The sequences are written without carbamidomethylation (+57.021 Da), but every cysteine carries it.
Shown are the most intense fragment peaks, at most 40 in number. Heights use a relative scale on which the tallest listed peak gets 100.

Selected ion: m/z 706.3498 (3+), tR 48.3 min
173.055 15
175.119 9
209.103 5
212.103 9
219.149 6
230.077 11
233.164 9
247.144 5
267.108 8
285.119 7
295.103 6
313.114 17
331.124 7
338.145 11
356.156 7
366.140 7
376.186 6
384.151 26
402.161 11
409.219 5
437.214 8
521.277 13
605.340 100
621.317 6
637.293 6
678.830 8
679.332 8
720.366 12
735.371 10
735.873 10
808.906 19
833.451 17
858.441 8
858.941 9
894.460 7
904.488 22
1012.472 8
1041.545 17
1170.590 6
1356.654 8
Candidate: N[Deamidated]GGTAVFIDAEHALDPVYAR
Conf.: 98%
Modifications: deamidation on N1
Precursor mass error: +2.4 ppm
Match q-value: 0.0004
Precursor neutral mass: 2116.028 Da
Residues the ladder does not order: N1-G2, P16-V17, Y18-A19
What each peak is:
b2: 173.055
y1: 175.119
internal HA: 209.103
internal VF-CO: 219.149
b3: 230.077
internal VF: 247.144
internal EH: 267.108
b4-H2O: 313.114
b4: 331.124
internal AEH: 338.145
internal FID: 376.186
b5-H2O: 384.151
b5: 402.161
y3: 409.219
internal HALD: 437.214
y9++: 521.277
y5: 605.340
y11++: 621.317
y12++: 678.830
y12++ iso1: 679.332
y6: 720.366
y13++: 735.371
y13++ iso1: 735.873
y14++: 808.906
y7: 833.451
y15++: 858.441
y15++ iso1: 858.941
y8: 904.488
y9: 1041.545
y10: 1170.590
y12: 1356.654

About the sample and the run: The proteins underwent trypsin digestion. Fragment spectra were generated by HCD and measured on Q Exactive.